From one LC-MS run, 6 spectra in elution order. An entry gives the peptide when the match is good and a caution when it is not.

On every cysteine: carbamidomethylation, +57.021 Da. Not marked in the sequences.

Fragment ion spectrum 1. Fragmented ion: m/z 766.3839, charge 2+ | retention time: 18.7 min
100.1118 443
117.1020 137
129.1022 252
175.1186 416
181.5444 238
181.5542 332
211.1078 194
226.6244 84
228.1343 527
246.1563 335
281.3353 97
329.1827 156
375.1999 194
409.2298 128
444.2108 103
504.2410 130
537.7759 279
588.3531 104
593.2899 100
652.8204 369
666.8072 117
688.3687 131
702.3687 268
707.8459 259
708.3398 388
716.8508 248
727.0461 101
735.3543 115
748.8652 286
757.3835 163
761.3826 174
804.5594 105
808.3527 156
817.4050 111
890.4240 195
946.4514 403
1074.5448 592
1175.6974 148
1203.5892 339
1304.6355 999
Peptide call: VQTEKEEK[+56.0262]EEAR
How sure: 0.85
Next best: none
What each peak is: 175.12 -> y1, 211.11 -> b2-17, 228.13 -> b2, 246.16 -> y2, 329.18 -> b3, 375.20 -> y3, 504.24 -> y4, 537.78 -> y8^2, 593.29 -> y9-18^2, 652.82 -> y10^2, 688.37 -> y5, 707.85 -> y11-18^2, 708.34 -> y11-17^2, 716.85 -> y11^2, 757.38 -> p-18^2, 817.41 -> y6, 946.45 -> y7, 1074.54 -> y8, 1203.59 -> y9, 1304.64 -> y10

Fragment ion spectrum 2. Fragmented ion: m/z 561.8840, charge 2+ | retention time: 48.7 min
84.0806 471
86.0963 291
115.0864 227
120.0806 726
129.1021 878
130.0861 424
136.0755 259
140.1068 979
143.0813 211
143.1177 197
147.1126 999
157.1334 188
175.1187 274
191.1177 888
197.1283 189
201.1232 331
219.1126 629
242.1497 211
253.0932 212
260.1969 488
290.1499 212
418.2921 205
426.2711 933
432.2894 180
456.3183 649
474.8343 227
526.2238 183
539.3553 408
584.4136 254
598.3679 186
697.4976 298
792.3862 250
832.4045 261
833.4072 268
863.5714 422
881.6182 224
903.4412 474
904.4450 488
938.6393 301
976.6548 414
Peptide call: K[+56.0262]GK[+56.0262]LKPVIK
How sure: 0.75
Next best: [+56.0262]-KGK[+56.0262]LKPVIK, probability 0.15
Same sequence; the site is what is uncertain.
What each peak is for the leading candidate: 84.08 -> imm(K-17), 86.10 -> imm(L/I), 129.10 -> y1-18, 130.09 -> y1-17, 147.11 -> y1, 157.13 -> a1, 197.13 -> int PV, 242.15 -> b2, 260.20 -> y2, 426.27 -> b3, 432.29 -> b7^2, 456.32 -> y4, 539.36 -> b4, 584.41 -> y5, 697.50 -> y6, 863.57 -> b7, 881.62 -> y7, 938.64 -> y8, 976.65 -> b8

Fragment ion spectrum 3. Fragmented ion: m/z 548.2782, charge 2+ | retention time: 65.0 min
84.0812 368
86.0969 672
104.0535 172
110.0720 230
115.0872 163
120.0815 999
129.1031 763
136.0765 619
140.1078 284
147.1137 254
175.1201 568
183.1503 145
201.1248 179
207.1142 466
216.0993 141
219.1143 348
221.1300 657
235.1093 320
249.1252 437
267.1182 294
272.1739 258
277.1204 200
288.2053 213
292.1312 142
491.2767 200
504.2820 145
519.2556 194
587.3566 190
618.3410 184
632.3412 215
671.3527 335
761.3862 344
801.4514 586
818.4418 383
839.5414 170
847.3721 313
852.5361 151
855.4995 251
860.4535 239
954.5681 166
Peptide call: YMDVVK[+56.0262]ER
How sure: 0.40
Next best: SFVELSGAER picked at isotope +1, probability 0.30
The evidence is split between these peptides.
What each peak is for the leading candidate: 104.05 -> imm(M), 136.08 -> imm(Y), 175.12 -> y1, 267.12 -> a2, 587.36 -> y4, 801.45 -> y6

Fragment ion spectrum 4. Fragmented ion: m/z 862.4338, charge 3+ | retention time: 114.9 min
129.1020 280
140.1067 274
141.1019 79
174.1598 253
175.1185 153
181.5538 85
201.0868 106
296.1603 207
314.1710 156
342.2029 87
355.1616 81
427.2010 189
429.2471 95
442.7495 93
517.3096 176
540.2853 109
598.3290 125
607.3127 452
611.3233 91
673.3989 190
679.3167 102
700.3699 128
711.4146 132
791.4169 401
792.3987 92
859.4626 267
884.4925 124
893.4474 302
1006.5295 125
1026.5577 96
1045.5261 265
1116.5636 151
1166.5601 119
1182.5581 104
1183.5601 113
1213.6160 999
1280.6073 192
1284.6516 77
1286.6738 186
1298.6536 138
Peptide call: EK[+56.0262]MLAAK[+56.0262]SADGSAPAGEGEGVTLQR
How sure: 0.40
Next best: none
What each peak is: 175.12 -> y1, 296.16 -> b2-18, 314.17 -> b2, 355.16 -> int PAGE, 427.20 -> b3-18, 442.75 -> b7^2, 517.31 -> y4, 540.29 -> b4-18, 607.31 -> y12^2, 611.32 -> b5-18, 673.40 -> y6, 700.37 -> b6, 859.46 -> y8, 884.49 -> b7, 1045.53 -> y10, 1116.56 -> y11, 1213.62 -> y12, 1284.65 -> y13

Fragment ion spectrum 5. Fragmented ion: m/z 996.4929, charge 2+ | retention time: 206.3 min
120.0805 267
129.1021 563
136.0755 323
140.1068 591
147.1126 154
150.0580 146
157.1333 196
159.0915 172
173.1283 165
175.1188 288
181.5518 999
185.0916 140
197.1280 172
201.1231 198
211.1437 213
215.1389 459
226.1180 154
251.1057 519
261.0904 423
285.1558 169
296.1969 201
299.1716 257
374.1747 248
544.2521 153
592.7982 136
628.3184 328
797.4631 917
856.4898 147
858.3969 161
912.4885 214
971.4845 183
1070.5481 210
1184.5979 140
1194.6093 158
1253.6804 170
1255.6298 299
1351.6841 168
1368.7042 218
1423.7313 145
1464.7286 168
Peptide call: ALKN[+0.9840]NSNDIVNAIMELTM
How sure: 0.30
Next best: ALKNN[+0.9840]SNDIVNAIMELTM, probability 0.30; ALKNNSN[+0.9840]DIVNAIMELTM, probability 0.30
Same sequence; the site is what is uncertain.
What each peak is for the leading candidate: 150.06 -> y1, 157.13 -> a2, 251.11 -> y2, 285.16 -> int VNA, 296.20 -> b3-17, 299.17 -> int NAI, 374.17 -> int IME, 592.80 -> b11^2, 628.32 -> b12^2, 858.40 -> b8, 971.48 -> b9, 1070.55 -> b10, 1184.60 -> b11, 1255.63 -> b12, 1351.68 -> b13-17, 1368.70 -> b13

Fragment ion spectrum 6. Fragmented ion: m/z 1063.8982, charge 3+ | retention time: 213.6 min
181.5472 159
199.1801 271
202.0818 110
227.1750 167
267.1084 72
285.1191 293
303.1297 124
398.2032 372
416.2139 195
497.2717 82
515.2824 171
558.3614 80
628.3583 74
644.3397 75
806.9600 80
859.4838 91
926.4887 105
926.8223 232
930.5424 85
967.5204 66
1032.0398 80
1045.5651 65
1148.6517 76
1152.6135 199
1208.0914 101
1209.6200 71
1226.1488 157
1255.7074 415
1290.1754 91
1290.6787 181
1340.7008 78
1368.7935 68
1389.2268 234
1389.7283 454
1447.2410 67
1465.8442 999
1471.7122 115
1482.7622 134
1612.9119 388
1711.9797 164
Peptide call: LLADPTGAFGK[+56.0262]ETDLLLDDSLVSIFGNRR
How sure: 0.40
Next best: none
What each peak is: 199.18 -> a2, 227.18 -> b2, 859.48 -> y15^2, 967.52 -> y17^2, 1032.04 -> y18^2, 1148.65 -> y10, 1152.61 -> y20^2, 1226.15 -> y21^2, 1290.18 -> y23^2, 1290.68 -> y23^2 M+1, 1340.70 -> y24^2, 1389.23 -> y25^2, 1389.73 -> y25^2 M+1

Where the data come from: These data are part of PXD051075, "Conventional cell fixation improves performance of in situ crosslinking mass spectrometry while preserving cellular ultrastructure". Species listed for the study: Escherichia coli and Homo sapiens. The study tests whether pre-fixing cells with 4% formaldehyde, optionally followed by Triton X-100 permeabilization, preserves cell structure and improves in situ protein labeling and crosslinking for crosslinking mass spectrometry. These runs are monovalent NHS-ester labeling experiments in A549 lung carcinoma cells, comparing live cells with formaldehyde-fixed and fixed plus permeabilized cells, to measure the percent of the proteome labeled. Recorded for this sample: strain: A549; material: cells; treatment: 4% formaldehyde fixation; dose: 1 mM labeling reagent; time: 30 min labeling; medium: Ham's F-12K with 10% FBS. The digestion used trypsin. Recorded with HCD fragmentation (instrument: Orbitrap Eclipse).